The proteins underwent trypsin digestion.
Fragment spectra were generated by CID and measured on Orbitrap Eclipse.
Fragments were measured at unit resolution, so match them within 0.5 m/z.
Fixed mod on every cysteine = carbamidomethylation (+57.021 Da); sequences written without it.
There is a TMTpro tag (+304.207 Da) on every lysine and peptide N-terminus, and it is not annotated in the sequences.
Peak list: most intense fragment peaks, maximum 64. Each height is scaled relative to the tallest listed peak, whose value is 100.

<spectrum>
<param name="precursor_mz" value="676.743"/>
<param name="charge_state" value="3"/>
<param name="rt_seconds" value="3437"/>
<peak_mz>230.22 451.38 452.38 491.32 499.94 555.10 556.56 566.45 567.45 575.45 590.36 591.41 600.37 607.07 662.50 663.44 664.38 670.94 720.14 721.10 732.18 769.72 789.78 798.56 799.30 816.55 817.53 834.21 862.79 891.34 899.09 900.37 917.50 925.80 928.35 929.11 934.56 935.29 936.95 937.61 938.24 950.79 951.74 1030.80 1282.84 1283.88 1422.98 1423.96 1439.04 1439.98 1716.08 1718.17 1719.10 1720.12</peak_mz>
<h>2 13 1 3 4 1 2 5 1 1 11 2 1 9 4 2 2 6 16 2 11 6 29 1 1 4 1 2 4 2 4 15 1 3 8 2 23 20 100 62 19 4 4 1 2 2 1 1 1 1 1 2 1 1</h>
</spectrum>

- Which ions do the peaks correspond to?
  y1 +K = 451.38, y2 +D = 566.45, y3++ +K = 499.94, y5++ +TL = 607.07, y7++ +PE = 720.14, y8++ +V = 769.72, y9++ +E = 834.21, b2 +GE = 491.32, b3 +V = 590.36, b5 +PE = 816.55, b6 +T = 917.50, b8++ +LK = 732.18, b9++ +D = 789.78, y6-H2O++ = 662.50, y1 iso1 = 452.38, y2 iso1 = 567.45, b3 iso1 = 591.41, b5 iso1 = 817.53

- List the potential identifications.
  GEVPETLKDK, high, 99%